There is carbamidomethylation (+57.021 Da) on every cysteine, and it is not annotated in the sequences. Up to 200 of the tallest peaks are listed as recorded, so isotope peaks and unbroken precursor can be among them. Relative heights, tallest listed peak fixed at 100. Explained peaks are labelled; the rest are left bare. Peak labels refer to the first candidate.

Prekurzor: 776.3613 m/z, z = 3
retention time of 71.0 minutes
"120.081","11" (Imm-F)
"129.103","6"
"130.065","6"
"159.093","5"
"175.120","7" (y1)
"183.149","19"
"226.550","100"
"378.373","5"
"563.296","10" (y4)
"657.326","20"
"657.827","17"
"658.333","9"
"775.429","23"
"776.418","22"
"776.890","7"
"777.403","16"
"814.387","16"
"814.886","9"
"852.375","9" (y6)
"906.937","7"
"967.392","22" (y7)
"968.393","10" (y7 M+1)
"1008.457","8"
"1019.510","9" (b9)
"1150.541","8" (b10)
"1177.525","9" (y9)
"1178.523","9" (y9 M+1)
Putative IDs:
1) LTFKLDEDGMPIDCEPYQR	strong
Monoisotopic mass: 2326.0610 Da
Matched intensity: 26%
Protein: DIS3-like exonuclease 2 (FOMPIDRAFT_49092, S8G070)
Residues: 742-760

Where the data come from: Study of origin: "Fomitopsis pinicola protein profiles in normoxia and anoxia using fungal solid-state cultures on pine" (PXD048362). The sample is from Fomitopsis pinicola. The digesting enzyme was trypsin. These spectra were measured on Orbitrap Exploris 480.